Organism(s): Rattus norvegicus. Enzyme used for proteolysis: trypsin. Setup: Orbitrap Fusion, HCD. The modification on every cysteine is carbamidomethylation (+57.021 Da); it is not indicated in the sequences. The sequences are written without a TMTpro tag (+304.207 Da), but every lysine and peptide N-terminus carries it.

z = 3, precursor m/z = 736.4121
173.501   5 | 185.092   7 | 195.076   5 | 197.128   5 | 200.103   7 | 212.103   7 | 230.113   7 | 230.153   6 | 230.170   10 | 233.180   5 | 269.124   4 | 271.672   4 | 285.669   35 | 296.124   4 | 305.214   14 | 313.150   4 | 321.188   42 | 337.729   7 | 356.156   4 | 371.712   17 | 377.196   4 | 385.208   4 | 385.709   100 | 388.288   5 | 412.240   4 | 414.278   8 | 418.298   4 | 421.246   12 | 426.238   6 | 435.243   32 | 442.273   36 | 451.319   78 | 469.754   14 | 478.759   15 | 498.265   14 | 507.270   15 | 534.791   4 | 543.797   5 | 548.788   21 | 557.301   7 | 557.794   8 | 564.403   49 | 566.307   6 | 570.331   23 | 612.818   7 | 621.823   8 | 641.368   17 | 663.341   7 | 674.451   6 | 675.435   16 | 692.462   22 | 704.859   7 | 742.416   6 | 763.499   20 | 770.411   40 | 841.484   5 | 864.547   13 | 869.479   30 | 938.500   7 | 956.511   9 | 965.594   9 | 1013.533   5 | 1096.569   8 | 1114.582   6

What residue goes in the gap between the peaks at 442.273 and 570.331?
Delta = 128.058; match: glutamine (Q) (residue mass 128.059).

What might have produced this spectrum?
HQAEVSGTQTTAQLK - 0.99

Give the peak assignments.
200.10	internal QA
212.10	internal TQ-H2O
230.11	internal TQ
285.67	b2^2+
305.21	cleaved tag
321.19	b3^2+
377.20	b4-NH3^2+
385.71	b4^2+
414.28	a1
426.24	b5-H2O^2+
435.24	b5^2+
442.27	b1
451.32	y1
469.75	b6-H2O^2+
478.76	b6^2+
498.27	b7-H2O^2+
507.27	b7^2+
548.79	b8-H2O^2+
557.79	b8^2+
564.40	y2
570.33	b2
612.82	b9-H2O^2+
621.82	b9^2+
641.37	b3
663.34	b10-H2O^2+
674.45	y3-H2O
675.44	y3-NH3
692.46	y3
742.42	a4
763.50	y4
770.41	b4
841.48	a5
864.55	y5
869.48	b5
938.50	b6-H2O
956.51	b6
965.59	y6
1013.53	b7
1096.57	b8-H2O
1114.58	b8

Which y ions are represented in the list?
y1, y2, y3, y4, y5 and y6.

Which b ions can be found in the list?
b1, b2, b3, b4, b5, b6, b7, b8 and b9.